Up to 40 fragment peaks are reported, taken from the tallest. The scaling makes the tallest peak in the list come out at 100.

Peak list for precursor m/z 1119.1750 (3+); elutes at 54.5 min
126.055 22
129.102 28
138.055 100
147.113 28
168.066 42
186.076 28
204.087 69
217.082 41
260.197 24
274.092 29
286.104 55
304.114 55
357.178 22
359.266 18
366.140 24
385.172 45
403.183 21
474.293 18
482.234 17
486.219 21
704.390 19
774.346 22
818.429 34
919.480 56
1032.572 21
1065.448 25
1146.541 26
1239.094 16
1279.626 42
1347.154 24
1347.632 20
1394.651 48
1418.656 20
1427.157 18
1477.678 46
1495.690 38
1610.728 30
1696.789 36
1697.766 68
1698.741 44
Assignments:
919.480	y8+
304.114	b3+
286.104	b3-H2O+
1394.651	y12+
1477.678	y13-H2O+
385.172	b4-H2O+
1279.626	y11+
217.082	b2+
1495.690	y13+
1696.789	y15+
818.429	y7+
129.102	y1-H2O+
147.113	y1+
1065.448	b10+
260.197	y2+
486.219	b5-H2O+
403.183	b4+
1032.572	y9+
704.390	y6+
359.266	y3+
474.293	y4+
482.234	internal PQQQ
Putative peptide: TDSVTC(cam)SEGKPQQQISNTDC(cam)SLTNTEDVLK
Confidence in the match: very high
Could also be: -
Backbone bonds with an ion: 16 of 29
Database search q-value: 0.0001
Neutral mass: 3354.503 Da

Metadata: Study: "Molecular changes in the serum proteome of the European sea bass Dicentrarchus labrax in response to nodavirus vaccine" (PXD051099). organism=Dicentrarchus labrax. Recorded for this sample: material: blood serum. Digest: trypsin. Spectra from Orbitrap Exploris 480.